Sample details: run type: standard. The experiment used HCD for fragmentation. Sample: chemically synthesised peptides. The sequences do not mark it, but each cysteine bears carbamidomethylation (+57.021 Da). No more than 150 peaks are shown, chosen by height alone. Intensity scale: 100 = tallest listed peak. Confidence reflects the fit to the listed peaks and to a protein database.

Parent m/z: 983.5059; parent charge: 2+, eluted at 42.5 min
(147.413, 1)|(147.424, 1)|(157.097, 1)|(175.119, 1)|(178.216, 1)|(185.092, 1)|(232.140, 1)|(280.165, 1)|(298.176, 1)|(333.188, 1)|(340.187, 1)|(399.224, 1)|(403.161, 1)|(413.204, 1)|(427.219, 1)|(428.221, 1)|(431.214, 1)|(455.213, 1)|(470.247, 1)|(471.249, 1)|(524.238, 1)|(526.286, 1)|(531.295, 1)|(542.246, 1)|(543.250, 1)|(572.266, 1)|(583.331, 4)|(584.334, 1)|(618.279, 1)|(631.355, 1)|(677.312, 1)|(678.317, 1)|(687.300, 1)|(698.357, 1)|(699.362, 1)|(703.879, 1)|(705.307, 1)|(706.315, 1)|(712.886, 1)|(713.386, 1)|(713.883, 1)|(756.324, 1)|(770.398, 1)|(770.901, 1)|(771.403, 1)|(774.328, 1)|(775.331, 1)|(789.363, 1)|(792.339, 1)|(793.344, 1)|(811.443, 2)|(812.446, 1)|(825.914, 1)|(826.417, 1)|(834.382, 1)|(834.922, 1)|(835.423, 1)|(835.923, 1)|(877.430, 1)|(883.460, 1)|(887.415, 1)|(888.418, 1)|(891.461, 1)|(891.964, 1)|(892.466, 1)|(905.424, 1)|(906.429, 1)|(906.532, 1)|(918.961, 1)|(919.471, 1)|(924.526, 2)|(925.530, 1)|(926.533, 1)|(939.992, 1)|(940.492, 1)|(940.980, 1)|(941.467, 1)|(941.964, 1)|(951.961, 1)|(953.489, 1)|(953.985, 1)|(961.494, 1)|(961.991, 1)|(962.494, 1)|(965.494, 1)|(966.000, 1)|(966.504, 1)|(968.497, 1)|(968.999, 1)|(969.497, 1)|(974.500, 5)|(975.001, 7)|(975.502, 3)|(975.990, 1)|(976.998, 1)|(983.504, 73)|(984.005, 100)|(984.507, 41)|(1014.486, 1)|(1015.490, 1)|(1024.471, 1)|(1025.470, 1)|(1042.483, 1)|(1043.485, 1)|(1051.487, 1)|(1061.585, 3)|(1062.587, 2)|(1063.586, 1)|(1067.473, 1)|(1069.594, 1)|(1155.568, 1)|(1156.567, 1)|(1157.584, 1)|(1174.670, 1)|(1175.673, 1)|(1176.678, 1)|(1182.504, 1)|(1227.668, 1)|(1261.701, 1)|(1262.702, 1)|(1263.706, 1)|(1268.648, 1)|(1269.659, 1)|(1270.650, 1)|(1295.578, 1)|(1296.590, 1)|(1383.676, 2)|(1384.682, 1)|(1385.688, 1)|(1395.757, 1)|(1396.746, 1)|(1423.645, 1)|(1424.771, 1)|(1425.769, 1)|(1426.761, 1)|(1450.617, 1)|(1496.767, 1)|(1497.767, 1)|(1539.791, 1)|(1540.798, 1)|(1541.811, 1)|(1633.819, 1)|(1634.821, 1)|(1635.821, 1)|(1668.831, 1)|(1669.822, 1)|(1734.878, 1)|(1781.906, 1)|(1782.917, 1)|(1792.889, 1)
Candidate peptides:
  SPLEDYSLHIIDLHTGR 0.99
Elemental formula: C87H136N24O28
Mass error: +0.8 ppm
Backbone bonds with an ion: 16 of 16
Observed mass: 1964.997 Da
Assignments:
984.005  precursor^2 iso1
983.504  precursor^2
984.507  precursor^2 iso2
975.001  precursor-H2O^2 iso1
974.500  precursor-H2O^2
583.331  y5
975.502  precursor-H2O^2 iso2
1061.585  y9
811.443  y7
1383.676  b12
924.526  y8
1062.587  y9 iso1
698.357  y6
1384.682  b12 iso1
1155.568  b10
470.247  y4
542.246  b5
1042.483  b9
1261.701  y11
891.964  y15^2 iso1
712.886  y12^2
584.334  y5 iso1
1156.567  b10 iso1
1174.670  y10
891.461  y15^2
333.188  y3
713.386  y12^2 iso1
1043.485  b9 iso1
925.530  y8 iso1
812.446  y7 iso1
834.922  y14^2
1262.702  y11 iso1
1268.648  b11
940.492  y16^2 iso1
770.398  y13^2
1425.769  y12 iso1
770.901  y13^2 iso1
887.415  b8-H2O
905.424  b8
427.219  b4
1424.771  y12
835.423  y14^2 iso1
705.307  b6
1175.673  y10 iso1
939.992  y16^2
1497.767  b13 iso1
774.328  b7-H2O
1539.791  y13
1269.659  b11 iso1
1540.798  y13 iso1
699.362  y6 iso1
1385.688  b12 iso2
792.339  b7
298.176  b3
1496.767  b13
232.140  y2
677.312  a6
455.213  internal PLED
471.249  y4 iso1
892.466  y15^2 iso2
185.092  b2
706.315  b6 iso1
1063.586  y9 iso2
1669.822  y14 iso1
340.187  internal PLE
543.250  b5 iso1
175.119  y1
888.418  b8-H2O iso1
157.097  a2
1633.819  b14
687.300  b6-H2O
1014.486  a9
906.429  b8 iso1
280.165  b3-H2O
1634.821  b14 iso1
1015.490  a9 iso1
1668.831  y14
1426.761  y12 iso2
1263.706  y11 iso2
771.403  y13^2 iso2
1781.906  y15
524.238  b5-H2O
428.221  b4 iso1
678.317  a6 iso1
1025.470  b9-H2O iso1
399.224  a4
1024.471  b9-H2O
713.883  y12^2 iso2
793.344  b7 iso1
825.914  y14-H2O^2
618.279  internal PLEDY
1541.811  y13 iso2
531.295  y9^2
631.355  y11^2
1782.917  y15 iso1
826.417  y14-H2O^2 iso1
1635.821  b14 iso2
703.879  y12-H2O^2
877.430  a8
835.923  y14^2 iso2
1734.878  b15
1176.678  y10 iso2
926.533  y8 iso2
775.331  b7-H2O iso1